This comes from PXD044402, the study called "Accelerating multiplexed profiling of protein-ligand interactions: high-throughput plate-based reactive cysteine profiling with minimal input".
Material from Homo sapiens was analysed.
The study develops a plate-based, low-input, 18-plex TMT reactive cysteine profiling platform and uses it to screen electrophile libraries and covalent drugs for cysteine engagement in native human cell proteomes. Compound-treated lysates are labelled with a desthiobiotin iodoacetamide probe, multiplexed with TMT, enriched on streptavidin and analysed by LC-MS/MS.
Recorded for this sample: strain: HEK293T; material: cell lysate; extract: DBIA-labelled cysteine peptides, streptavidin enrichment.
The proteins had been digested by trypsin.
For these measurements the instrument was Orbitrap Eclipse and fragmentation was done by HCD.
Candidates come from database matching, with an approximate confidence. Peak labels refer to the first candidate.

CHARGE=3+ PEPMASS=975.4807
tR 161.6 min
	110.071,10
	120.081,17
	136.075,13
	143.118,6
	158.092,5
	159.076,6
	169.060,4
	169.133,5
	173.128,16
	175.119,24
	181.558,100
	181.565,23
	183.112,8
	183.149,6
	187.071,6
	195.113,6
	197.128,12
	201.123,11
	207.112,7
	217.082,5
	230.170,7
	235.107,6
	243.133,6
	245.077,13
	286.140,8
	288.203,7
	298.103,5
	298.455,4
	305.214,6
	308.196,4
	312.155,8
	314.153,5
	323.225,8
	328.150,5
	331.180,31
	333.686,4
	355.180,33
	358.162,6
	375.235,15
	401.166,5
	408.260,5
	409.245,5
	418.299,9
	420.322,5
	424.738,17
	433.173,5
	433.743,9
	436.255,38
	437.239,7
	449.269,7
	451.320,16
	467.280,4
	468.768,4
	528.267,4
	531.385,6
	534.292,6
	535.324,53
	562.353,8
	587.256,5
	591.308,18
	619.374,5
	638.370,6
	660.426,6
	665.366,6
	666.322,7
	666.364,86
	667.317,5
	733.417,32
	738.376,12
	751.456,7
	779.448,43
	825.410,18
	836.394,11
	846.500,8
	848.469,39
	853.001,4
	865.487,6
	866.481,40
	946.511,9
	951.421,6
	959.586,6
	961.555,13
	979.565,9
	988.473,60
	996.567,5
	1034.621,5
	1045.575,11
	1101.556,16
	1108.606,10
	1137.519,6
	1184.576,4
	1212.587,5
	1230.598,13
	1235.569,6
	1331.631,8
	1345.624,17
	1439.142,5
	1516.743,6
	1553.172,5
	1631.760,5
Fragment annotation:
ion	m/z
y1	175.119
y2	288.203
y3	375.235
y5	591.308
y6	738.376
y7	825.410
y8	988.473
y9	1101.556
y10	1230.598
y11	1345.624
b1	436.255
b2	535.324
b3	666.364
b4	779.448
b5	866.481
b6	979.565
b7	1108.606
y1-NH3	158.092
y10-H2O	1212.587
b5-H2O	848.469
b6-H2O	961.555
a1	408.260
a3	638.370
a4	751.456
internal EG-CO	159.076
internal EG-H2O	169.060
internal IS-CO	173.128
internal IS-H2O	183.112
internal EG	187.071
internal IS	201.123
internal SF-CO	207.112
internal SE	217.082
internal SF	235.107
internal LE	243.133
internal ED	245.077
internal DGL	286.140
internal LDE	358.162
internal DGLD	401.166
immonium F	120.081
immonium Y	136.075
tag ion	305.214
Proposed sequence: [+304.2071]-MVMISLEGEDGLDEIYSFSESLR 99%
Modified residues: a TMTpro tag on the N-terminus | Calculated monoisotopic mass: 2923.4156 Da | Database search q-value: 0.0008 | Protein's organism: Homo sapiens | Neutral mass: 2923.420 Da | Stretches of unproven order: G8-L12, S19-E20